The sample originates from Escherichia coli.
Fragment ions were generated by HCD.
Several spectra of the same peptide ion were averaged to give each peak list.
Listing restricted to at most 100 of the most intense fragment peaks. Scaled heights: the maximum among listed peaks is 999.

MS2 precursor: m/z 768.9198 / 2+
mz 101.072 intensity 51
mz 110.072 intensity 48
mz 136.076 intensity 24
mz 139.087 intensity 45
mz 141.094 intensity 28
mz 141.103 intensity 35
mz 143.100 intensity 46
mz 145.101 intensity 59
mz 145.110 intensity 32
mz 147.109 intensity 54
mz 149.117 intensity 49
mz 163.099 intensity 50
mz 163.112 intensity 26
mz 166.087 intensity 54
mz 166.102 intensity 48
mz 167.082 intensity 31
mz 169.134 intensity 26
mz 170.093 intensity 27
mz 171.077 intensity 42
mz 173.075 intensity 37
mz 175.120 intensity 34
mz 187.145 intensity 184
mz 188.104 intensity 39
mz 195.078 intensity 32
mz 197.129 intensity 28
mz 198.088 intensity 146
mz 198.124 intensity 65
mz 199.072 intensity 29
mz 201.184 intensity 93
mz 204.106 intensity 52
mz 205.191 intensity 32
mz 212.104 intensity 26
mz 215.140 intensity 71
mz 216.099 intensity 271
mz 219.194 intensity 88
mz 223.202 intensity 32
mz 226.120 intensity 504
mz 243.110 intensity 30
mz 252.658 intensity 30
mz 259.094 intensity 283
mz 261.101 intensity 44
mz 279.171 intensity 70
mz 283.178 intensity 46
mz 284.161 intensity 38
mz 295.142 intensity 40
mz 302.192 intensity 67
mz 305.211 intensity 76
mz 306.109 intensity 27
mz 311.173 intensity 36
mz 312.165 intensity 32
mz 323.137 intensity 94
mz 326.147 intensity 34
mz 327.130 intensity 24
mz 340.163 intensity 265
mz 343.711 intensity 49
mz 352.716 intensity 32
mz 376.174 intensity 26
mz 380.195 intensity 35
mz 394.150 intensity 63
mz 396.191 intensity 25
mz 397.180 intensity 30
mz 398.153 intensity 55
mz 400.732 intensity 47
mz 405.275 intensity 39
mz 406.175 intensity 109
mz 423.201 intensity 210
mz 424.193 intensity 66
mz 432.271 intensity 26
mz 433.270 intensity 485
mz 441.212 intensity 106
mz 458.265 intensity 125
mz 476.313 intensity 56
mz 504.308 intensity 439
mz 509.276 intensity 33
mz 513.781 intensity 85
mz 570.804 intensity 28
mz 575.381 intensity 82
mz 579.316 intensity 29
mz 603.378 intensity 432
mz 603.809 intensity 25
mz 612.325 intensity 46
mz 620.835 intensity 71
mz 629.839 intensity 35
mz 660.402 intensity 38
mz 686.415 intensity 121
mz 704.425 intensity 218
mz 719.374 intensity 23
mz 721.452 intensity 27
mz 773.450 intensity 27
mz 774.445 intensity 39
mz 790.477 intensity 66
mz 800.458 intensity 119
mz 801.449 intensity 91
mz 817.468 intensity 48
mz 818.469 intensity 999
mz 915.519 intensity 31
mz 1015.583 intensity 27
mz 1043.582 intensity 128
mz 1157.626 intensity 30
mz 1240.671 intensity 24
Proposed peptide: (itraq8)-QAVTNPQNTLF
Confidence in the match: secure
Alternative assignments: -
PTMs: an iTRAQ 8-plex tag on the N-terminus
Chemical formula: C61[13C]7H109N18[15N]O21
Calculated mass: 1535.8251 Da
Backbone bonds with an ion: 10 of 10
Protein match: Chaperone protein DnaK (dnaK, P0A6Y8)
Species: Escherichia coli
Order not shown by the fragments: none
Explained peaks: 818.469 b5 | 433.270 b1 | 504.308 b2 | 603.378 b3 | 340.163 NPQ internal | 704.425 b4 | 1043.582 b7 | 686.415 b4-H2O | 800.458 b5-H2O | 441.212 TNPQ internal | 801.449 b5-NH3 | 575.381 a3 | 305.211 intact tag | 279.171 y2 | 790.477 a5 | 476.313 a2 | 166.087 y1 | 101.072 imm. Q | 405.275 a1 | 915.519 b6 | 1157.626 b8 | 1015.583 a7 | 1240.671 b9-H2O | 719.374 y6